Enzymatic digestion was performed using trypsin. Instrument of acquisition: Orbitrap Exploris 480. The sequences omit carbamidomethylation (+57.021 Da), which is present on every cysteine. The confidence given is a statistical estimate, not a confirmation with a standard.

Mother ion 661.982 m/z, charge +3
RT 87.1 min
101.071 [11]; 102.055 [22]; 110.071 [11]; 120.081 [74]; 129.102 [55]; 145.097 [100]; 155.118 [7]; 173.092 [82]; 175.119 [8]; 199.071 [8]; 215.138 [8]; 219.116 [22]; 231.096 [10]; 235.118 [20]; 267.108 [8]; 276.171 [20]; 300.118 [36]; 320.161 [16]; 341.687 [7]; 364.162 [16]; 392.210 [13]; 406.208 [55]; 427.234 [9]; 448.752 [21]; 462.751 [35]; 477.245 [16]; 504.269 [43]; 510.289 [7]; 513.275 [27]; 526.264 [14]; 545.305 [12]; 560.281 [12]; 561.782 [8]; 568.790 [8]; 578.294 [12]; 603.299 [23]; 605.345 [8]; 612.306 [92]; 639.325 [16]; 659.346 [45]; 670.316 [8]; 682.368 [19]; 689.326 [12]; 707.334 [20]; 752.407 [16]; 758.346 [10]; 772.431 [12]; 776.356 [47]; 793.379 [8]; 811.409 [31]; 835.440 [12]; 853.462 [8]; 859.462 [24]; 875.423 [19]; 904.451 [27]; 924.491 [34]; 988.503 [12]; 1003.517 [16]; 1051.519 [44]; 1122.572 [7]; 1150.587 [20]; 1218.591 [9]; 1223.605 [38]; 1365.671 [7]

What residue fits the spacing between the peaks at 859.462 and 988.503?
A difference of 129.041 is observed; it matches glutamate (E), residue mass 129.043.

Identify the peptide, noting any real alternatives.
  M(ox)VDEKFTEESINEQIR 99%

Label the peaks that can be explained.
mz,ion
101.07,Q immonium
102.06,E immonium
120.08,F immonium
175.12,y1
219.12,a2
545.31,y4
659.35,y5
772.43,y6
859.46,y7
988.50,y8
1218.59,y10
1365.67,y11

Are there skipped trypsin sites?
missed=1; after K5.

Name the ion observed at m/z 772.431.
That peak, m/z 772.431, is y6: the last 6 residues (INEQIR), charge 1+.

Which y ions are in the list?
y1, y4, y5, y6, y7, y8, y10 and y11.